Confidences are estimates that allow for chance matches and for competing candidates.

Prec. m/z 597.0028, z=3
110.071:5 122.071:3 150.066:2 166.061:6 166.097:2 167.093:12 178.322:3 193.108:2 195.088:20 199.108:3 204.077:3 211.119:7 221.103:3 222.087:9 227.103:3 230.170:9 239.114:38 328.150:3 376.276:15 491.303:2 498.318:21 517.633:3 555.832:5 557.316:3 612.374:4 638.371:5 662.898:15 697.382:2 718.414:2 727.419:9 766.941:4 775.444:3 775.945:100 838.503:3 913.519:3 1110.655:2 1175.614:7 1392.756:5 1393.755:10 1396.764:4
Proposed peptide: THPETLDK[+229.1629]FDK[+229.1629], probability 99%
Molecular formula: C75[13C]8H131N17[15N]2O24 | Share of listed intensity explained: 73% | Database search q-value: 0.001 | Protein's organism: Mus musculus | Precursor neutral mass: 1787.987 Da | Stretches of unproven order: T1-H2
Annotation:
- y9(2+), 775.945
- b2, 239.114
- y4(2+), 498.318
- y1, 376.276
- y7(2+), 662.898
- tag ion, 230.170
- y8(2+), 727.419
- a2, 211.119
- imm H, 110.071
- y5(2+), 555.832
- y3, 638.371
- y6(2+), 612.374
- y9-H2O(2+), 766.941
- b2-H2O, 221.103
- int PE, 227.103
- int PETLDK[+229.1629], 913.519
- y9(3+), 517.633
- int PET, 328.150
- int PE-CO, 199.108
- y2, 491.303
- y5, 1110.655
- y8-H2O(2+), 718.414

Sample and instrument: The sample was taken from Mus musculus. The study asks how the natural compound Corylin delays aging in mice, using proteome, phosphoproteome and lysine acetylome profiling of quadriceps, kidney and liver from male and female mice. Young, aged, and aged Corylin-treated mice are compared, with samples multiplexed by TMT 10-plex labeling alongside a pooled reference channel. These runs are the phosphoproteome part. Tissue proteins extracted, trypsin digested, TMT 10-plex labeled and pooled; acetyl-lysine immunoaffinity enrichment, then TiO2 phosphopeptide enrichment of flow-through; 2D nanoLC-MS/MS on Dionex UltiMate 3000 with Orbitrap Fusion Lumos, MS2 quantification. Sample details: strain: C57BL/6J; material: quadriceps muscle; extract: TiO2 phosphopeptide enrichment (acetyl-lysine flow-through); sex: male; mixed groups: young, aged, aged + Corylin, pooled reference. Digestion of the proteins employed trypsin. Mass spectrometer used: Orbitrap Fusion Lumos.